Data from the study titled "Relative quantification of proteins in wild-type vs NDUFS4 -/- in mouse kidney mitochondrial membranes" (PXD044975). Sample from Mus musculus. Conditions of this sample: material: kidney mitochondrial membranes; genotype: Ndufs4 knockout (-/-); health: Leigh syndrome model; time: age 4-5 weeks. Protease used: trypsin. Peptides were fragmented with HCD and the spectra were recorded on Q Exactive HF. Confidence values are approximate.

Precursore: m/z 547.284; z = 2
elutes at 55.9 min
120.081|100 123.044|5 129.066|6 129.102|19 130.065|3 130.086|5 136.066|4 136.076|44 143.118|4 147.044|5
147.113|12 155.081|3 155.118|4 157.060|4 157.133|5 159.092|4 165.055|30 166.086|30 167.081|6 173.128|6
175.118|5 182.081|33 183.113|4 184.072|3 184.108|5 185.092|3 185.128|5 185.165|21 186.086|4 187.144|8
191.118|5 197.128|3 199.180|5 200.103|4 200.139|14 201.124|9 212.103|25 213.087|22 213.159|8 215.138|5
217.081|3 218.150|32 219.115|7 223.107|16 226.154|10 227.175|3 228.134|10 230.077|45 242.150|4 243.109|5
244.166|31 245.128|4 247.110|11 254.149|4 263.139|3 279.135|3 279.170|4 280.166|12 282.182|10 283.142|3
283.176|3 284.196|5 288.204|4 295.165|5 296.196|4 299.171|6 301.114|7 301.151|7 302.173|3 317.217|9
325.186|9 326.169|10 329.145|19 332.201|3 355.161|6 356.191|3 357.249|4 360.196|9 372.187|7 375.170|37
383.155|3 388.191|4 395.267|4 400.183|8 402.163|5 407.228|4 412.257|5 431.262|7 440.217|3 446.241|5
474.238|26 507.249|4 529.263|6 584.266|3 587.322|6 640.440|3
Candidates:
  NIM[Oxidation]VIPDLY, 99%
Modifications: oxidation on M3 | Calculated mass: 1092.5525 Da | Cleavages seen: 6 of 8 | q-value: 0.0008 | Precursor neutral mass: 1092.553 Da | Specificity: one end was not made by the enzyme | Order not shown by the fragments: N1-I2, P6-D7
Fragment matches: 136.076 imm(Y) | 375.170 b3 | 182.081 y1 | 474.238 b4 | 200.139 a2 | 228.134 b2 | 587.322 b5 | 446.241 a4 | 295.165 y2 | 507.249 y4